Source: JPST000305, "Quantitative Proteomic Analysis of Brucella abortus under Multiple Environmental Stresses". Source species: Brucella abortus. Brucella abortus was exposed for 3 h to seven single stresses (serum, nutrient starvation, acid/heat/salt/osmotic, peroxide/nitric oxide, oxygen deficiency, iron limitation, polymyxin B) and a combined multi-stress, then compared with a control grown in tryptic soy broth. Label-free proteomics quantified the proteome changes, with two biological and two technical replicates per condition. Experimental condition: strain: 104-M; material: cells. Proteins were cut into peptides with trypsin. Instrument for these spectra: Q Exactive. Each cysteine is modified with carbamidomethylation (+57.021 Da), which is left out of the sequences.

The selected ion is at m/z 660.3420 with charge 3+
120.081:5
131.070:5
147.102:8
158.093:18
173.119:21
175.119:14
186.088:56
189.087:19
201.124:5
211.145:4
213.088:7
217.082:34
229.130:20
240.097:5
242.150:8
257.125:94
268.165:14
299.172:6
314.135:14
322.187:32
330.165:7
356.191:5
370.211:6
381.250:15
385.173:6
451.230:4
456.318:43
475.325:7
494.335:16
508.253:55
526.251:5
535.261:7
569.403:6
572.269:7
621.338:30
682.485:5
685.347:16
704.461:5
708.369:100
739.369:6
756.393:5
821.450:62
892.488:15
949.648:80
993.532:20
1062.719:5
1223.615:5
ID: SEIQNLATETAISIGEFR (prob. 99%)
Elemental formula: C85H139N23O31; Precursor mass error: +1.7 ppm; Cleavages seen: 14 of 17; Source protein: RNA polymerase sigma factor RpoD (rpoD, Q57C32); Precursor neutral mass: 1978.004 Da
Explained peaks:
mz,ion
175.119,y1
322.187,y2
451.230,y3
508.253,y4
621.338,y5
708.369,y6
821.450,y7
892.488,y8
993.532,y9
1223.615,y11
217.082,b2
330.165,b3
572.269,b5
685.347,b6
756.393,b7
158.093,y1-17
739.369,b7-17
189.087,a2
201.124,internal IS
242.150,internal IQ
299.172,internal NLA
356.191,internal IQN
120.081,immonium F